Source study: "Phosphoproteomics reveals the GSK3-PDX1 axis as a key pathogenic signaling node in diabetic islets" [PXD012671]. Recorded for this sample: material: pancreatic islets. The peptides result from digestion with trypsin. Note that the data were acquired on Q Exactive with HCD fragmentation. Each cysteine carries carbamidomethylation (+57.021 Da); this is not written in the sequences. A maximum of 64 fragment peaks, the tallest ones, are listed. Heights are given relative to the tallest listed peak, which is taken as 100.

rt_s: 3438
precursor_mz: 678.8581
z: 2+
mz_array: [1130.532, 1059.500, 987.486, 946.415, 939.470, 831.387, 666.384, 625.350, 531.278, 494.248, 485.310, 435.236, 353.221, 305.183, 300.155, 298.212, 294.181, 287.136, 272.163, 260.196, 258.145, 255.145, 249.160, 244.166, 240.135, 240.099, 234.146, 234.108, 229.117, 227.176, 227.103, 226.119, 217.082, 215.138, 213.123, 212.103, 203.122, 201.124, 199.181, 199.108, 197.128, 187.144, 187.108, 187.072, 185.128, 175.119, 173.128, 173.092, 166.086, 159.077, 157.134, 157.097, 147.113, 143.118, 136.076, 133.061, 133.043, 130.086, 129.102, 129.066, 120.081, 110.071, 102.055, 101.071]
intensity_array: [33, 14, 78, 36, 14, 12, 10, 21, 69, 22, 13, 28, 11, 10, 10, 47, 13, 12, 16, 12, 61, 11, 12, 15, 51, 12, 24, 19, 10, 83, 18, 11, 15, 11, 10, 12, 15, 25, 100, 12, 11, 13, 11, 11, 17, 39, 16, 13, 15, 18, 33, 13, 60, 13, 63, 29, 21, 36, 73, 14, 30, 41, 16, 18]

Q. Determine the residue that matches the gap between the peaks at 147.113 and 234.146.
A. Measured gap 87.033 versus residue mass 87.032: a match to serine (S).

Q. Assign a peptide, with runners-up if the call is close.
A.
* LIAIN[Deamidated]ANDPEASK | probable

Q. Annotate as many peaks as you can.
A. 147.113 [y1] | 234.146 [y2] | 305.183 [y3] | 531.278 [y5] | 831.387 [y8] | 946.415 [y9] | 1059.500 [y10] | 1130.532 [y11] | 227.176 [b2] | 298.212 [b3] | 129.102 [y1-H2O] | 130.086 [y1-NH3] | 199.181 [a2] | 300.155 [int AIN[Deamidated]] | 102.055 [immonium E]

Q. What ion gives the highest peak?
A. The ion a2 accounts for m/z 199.181: the first 2 residues (LI), charge 1+, minus CO.

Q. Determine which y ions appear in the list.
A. y1, y2, y3, y5, y8, y9, y10 and y11.

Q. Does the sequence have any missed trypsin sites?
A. No, none.

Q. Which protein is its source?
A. Inorganic pyrophosphatase 2, mitochondrial (PPA2, Q9H2U2, Homo sapiens), residues 204 to 216.